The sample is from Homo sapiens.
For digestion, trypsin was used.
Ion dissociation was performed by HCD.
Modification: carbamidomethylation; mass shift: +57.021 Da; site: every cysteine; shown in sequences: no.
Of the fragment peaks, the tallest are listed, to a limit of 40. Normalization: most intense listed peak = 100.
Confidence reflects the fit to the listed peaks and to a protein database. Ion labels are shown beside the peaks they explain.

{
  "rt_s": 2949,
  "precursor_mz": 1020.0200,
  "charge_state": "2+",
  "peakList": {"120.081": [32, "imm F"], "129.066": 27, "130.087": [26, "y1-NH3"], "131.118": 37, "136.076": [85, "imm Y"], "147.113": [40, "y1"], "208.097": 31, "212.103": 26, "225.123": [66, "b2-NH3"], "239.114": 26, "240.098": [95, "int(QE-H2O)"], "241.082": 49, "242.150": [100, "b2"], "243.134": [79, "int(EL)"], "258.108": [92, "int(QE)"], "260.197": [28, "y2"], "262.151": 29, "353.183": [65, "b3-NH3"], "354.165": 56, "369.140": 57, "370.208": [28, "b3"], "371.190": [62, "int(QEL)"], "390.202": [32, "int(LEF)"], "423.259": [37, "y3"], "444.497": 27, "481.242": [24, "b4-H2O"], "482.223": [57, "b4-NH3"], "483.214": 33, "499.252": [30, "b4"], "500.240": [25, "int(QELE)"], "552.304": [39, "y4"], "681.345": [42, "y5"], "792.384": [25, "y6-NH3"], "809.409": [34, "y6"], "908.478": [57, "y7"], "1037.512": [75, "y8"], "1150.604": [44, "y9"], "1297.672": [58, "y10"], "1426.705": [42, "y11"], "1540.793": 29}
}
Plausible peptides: {"LQQELEFLEVQEEYIK selected as M+1": "strong, 90%"}
Theoretical neutral mass: 2037.0306 Da
Share of listed intensity explained: 77%
Cleavages seen: 14 of 15
Protein match: 26S proteasome regulatory subunit 6B (PSMC4, P43686)
Position in protein: 47-62
Species: Homo sapiens
Observed mass: 2038.025 Da (M+1 peak)